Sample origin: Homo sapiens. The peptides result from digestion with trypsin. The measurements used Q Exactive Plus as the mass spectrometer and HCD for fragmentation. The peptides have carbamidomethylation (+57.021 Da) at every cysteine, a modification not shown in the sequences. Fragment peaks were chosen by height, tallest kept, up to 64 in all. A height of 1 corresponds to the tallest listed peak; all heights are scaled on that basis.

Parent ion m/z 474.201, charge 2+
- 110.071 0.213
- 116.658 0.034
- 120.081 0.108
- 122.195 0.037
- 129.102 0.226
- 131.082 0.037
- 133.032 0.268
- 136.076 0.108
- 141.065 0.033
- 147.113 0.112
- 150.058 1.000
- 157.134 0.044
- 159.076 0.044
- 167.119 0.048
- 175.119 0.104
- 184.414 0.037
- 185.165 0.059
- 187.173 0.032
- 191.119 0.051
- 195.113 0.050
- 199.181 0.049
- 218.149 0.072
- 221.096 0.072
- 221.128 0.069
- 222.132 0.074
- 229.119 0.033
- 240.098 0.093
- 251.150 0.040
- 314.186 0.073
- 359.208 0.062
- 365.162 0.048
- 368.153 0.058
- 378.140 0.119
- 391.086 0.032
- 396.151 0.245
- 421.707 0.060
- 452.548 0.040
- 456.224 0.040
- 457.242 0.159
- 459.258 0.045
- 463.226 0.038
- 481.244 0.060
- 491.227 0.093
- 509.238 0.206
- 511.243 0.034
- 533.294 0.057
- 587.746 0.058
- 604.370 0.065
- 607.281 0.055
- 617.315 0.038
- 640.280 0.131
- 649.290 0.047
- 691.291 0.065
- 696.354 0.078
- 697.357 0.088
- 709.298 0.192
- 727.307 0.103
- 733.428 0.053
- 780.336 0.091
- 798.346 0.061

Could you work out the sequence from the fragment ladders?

The neutral mass of the precursor (m/z 474.201, 2+) is 946.387 Da.

b-ion series, N-terminus onward, starting at 1.007 (a proton):
b? 396.151: +395.144 = a stretch of undetermined residues
b? 509.238: +113.087 = L/I
b? 640.280: +131.042 = M
b? 727.307: +87.027 = S
b? 798.346: +71.039 = A
Whole peptide (MH+, less water) minus the last b ion: 131.04 = M

Combined: [395.144]LMSAM. These steps give only the mass of each gap. Read L as L or I.

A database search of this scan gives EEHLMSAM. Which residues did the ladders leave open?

Gap 395.144 -> EEH (395.144)
The whole peptide comes to 946.389 Da, against 946.387 measured.

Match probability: 98%
Peak annotations: 150.06 (y1); 396.15 (b3); 110.07 (imm H); 509.24 (b4); 709.30 (b6-H2O); 640.28 (b5); 378.14 (b3-H2O); 727.31 (b6); 491.23 (b4-H2O); 780.34 (b7-H2O); 221.10 (y2); 798.35 (b7); 481.24 (a4); 368.15 (a3); 159.08 (int. SA); 251.15 (int. HL); 131.08 (int. SA-CO); 141.07 (int. SA-H2O)